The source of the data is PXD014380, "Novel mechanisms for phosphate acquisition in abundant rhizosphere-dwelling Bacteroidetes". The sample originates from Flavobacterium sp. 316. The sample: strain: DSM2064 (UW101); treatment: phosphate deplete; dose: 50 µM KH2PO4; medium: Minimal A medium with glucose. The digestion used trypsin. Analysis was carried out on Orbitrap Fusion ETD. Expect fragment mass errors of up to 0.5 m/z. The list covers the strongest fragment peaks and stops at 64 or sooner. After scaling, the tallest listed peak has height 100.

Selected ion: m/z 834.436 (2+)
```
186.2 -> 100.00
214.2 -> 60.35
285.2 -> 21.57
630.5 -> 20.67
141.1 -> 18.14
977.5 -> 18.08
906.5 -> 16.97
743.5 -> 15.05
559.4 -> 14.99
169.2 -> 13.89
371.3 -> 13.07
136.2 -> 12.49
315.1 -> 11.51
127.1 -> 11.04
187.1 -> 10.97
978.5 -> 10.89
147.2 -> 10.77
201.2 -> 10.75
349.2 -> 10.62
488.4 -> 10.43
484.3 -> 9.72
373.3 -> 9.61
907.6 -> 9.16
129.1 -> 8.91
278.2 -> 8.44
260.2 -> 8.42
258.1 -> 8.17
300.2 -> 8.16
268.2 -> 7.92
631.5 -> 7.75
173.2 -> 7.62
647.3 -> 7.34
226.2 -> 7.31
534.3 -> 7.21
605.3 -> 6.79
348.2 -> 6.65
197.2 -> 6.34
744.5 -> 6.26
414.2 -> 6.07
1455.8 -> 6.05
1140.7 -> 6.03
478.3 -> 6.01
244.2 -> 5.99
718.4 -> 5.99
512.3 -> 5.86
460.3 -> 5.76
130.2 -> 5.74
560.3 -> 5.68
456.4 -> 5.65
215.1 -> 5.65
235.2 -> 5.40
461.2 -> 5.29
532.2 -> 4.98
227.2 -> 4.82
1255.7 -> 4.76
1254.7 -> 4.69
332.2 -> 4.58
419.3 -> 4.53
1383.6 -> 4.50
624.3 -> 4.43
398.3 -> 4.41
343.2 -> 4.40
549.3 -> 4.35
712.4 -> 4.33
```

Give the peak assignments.
147.2  y1
260.2  y2
373.3  y3
488.4  y4
559.4  y5
630.5  y6
743.5  y7
906.5  y8
977.5  y9
1140.7  y10
1254.7  y11
214.2  b2
285.2  b3
414.2  b4
129.1  y1-H2O
197.2  b2-NH3
268.2  b3-NH3
186.2  a2
136.2  imm(Y)
560.3  y5 M+1
631.5  y6 M+1
744.5  y7 M+1
907.6  y8 M+1
978.5  y9 M+1

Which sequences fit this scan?
NVAENYAYIAADLIK
Estimated confidence: 99%

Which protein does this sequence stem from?
RagB/SusD domain-containing protein (NU08_4293, A0A444VSV8, Flavobacterium anhuiense), residues 176 to 190 (not unique: other genes encoding it, 1).

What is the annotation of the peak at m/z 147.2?
The m/z 147.2 peak is y1, meaning the last residue (K), charge 1+.